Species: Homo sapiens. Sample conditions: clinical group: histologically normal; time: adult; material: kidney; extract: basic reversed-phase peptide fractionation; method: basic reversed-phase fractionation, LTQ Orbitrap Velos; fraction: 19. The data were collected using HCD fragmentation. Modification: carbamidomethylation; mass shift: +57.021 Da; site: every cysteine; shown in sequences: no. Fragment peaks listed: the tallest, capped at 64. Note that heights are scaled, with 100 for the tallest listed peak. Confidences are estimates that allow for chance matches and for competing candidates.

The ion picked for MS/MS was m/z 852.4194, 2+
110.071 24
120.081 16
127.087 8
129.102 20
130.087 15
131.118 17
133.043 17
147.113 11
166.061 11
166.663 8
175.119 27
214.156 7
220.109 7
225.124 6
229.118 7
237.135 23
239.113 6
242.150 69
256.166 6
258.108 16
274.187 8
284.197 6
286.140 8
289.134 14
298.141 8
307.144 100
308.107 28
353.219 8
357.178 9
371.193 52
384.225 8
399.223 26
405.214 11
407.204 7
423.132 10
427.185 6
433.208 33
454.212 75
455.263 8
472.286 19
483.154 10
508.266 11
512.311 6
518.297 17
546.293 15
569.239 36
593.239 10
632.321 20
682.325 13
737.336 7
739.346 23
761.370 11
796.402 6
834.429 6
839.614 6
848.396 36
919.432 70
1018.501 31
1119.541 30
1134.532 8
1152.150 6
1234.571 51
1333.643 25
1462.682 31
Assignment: IQEVDTVASECPSLR
Estimated probability: 99%
Elemental formula: C70H118N20O27S; Monoisotopic mass: 1702.8196 Da; Measured neutral mass: 1702.824 Da; Order not shown by the fragments: I1-Q2, P12-L14
Annotated peaks:
110.071 24 <unknown>
120.081 16 <unknown>
127.087 8 <unknown>
129.102 20 <unknown>
130.087 15 <unknown>
131.118 17 <unknown>
133.043 17 <imm(C(cam))>
147.113 11 <unknown>
166.061 11 <unknown>
166.663 8 <unknown>
175.119 27 <y1>
214.156 7 <a2>
220.109 7 <unknown>
225.124 6 <b2-NH3>
229.118 7 <unknown>
237.135 23 <unknown>
239.113 6 <unknown>
242.150 69 <b2>
256.166 6 <unknown>
258.108 16 <unknown>
274.187 8 <unknown>
284.197 6 <unknown>
286.140 8 <unknown>
289.134 14 <unknown>
298.141 8 <unknown>
307.144 100 <unknown>
308.107 28 <unknown>
353.219 8 <unknown>
357.178 9 <int(QEV)>
371.193 52 <b3>
384.225 8 <unknown>
399.223 26 <unknown>
405.214 11 <unknown>
407.204 7 <unknown>
423.132 10 <unknown>
427.185 6 <unknown>
433.208 33 <unknown>
454.212 75 <unknown>
455.263 8 <y4-NH3>
472.286 19 <y4>
483.154 10 <unknown>
508.266 11 <unknown>
512.311 6 <unknown>
518.297 17 <unknown>
546.293 15 <unknown>
569.239 36 <unknown>
593.239 10 <unknown>
632.321 20 <y5>
682.325 13 <unknown>
737.336 7 <unknown>
739.346 23 <unknown>
761.370 11 <y6>
796.402 6 <unknown>
834.429 6 <unknown>
839.614 6 <unknown>
848.396 36 <y7>
919.432 70 <y8>
1018.501 31 <y9>
1119.541 30 <y10>
1134.532 8 <unknown>
1152.150 6 <unknown>
1234.571 51 <y11>
1333.643 25 <y12>
1462.682 31 <y13>